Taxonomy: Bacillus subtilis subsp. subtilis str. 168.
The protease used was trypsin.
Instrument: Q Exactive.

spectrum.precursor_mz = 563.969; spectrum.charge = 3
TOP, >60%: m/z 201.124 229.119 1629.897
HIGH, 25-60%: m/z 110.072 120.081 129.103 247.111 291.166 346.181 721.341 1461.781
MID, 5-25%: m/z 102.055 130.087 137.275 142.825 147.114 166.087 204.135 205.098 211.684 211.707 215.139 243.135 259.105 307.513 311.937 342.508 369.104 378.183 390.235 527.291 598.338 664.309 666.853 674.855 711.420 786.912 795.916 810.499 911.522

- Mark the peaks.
  201.124: a2
229.119: b2
291.166: y3
110.072: immonium H
129.103: y1-H2O
1461.781: y14
102.055: immonium E
911.522: y9
527.291: y5
204.135: y2
598.338: y6
795.916: y15 2+
147.114: y1
390.235: y4
243.135: internal EL
674.855: y13 2+
711.420: y7
786.912: y15-H2O 2+
215.139: internal EL-CO
810.499: y8
130.087: y1-NH3

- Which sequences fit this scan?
  VELENGHTVLAHVSGK
P(correct): 99%
Alternatives: n/a

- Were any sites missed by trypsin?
  It has none.